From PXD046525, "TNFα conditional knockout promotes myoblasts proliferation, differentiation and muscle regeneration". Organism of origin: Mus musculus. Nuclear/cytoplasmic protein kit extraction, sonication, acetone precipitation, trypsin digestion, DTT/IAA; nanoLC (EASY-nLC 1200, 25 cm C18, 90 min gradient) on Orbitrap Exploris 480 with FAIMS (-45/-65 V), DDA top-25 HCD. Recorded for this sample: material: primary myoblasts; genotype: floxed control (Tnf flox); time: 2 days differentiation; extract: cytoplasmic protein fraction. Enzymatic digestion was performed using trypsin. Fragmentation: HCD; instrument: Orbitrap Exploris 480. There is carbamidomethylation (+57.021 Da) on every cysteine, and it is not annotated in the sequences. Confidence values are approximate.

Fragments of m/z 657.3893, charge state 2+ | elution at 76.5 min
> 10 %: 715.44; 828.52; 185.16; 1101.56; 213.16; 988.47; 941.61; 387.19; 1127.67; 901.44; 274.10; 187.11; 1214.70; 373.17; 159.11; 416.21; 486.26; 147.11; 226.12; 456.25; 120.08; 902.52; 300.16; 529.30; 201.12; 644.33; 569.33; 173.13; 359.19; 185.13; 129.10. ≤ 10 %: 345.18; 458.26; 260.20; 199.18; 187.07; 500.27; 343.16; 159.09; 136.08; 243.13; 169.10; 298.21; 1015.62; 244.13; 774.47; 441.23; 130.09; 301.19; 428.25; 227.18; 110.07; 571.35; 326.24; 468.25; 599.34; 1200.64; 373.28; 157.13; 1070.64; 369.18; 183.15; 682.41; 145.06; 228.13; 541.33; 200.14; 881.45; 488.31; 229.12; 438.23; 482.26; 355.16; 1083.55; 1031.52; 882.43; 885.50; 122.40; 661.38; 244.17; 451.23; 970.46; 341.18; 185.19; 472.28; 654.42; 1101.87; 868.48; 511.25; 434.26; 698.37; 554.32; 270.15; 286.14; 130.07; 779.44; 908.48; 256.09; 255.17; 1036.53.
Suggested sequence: VSGELIGGLDIIK
Confidence in the match: 0.99
Modifications: none
Elemental formula: C59H104N14O19
Observed mass: 1312.764 Da
Peak assignments:
129.10 y1-H2O+
130.09 y1-NH3+
147.11 y1+
159.11 a2+
169.10 b2-H2O+
187.11 b2+
226.12 b3-H2O+
228.13 IGG internal
244.13 b3+
256.09 SGE-H2O internal
260.20 y2+
274.10 SGE internal
286.14 GLD internal
300.16 GEL internal
343.16 GGLD internal
345.18 a4+
355.16 b4-H2O+
373.17 b4+
373.28 y3+
387.19 SGEL internal
458.26 a5+
468.25 b5-H2O+
486.26 b5+
488.31 y4+
599.34 b6+
715.44 y7+
828.52 y8+
941.61 y9+
1070.64 y10+
1127.67 y11+
1214.70 y12+